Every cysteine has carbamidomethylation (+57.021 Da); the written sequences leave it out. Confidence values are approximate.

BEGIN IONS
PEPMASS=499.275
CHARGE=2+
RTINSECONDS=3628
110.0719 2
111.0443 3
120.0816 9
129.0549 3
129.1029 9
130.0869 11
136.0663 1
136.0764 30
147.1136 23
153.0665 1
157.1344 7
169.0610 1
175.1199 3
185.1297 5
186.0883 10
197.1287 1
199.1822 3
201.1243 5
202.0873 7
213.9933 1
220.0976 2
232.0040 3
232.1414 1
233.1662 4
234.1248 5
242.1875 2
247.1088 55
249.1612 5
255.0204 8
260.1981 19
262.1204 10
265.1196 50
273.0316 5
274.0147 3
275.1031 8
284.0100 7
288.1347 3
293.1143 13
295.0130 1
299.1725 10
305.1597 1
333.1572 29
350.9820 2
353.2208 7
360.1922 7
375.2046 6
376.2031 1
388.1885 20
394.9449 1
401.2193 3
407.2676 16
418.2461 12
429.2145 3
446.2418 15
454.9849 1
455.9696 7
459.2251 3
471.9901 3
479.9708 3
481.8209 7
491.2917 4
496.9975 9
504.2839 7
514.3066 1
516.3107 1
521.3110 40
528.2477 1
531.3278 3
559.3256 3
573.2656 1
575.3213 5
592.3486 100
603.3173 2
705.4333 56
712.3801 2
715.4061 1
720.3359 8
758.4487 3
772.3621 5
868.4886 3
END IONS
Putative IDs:
1) EYLANFIK	99%
Modifications: none
Bonds covered: 6 of 7
Source protein: Serine/threonine-protein kinase PAK 5 (PAK5, Q9P286)
Location: 447-454
Protein's organism: Homo sapiens
Observed mass: 996.535 Da
Order not shown by the fragments: E1-Y2
Peak assignments: 120.0816 (immonium F); 129.1029 (y1-18); 130.0869 (y1-17); 136.0764 (immonium Y); 147.1136 (y1); 157.1344 (internal LA-28); 185.1297 (internal LA); 186.0883 (internal AN); 234.1248 (internal NF-28); 242.1875 (y2-18); 260.1981 (y2); 262.1204 (internal NF); 265.1196 (a2); 275.1031 (b2-18); 293.1143 (b2); 299.1725 (internal LAN); 333.1572 (internal ANF); 353.2208 (y6^2); 375.2046 (internal NFI); 388.1885 (b3-18); 407.2676 (y3); 446.2418 (internal LANF); 459.2251 (b4-18); 504.2839 (y4-17); 521.3110 (y4); 573.2656 (b5-18); 575.3213 (y5-17); 592.3486 (y5); 705.4333 (y6); 720.3359 (b6-18)

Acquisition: Source species: Homo sapiens. Cleavage enzyme: trypsin. The data were collected using HCD fragmentation.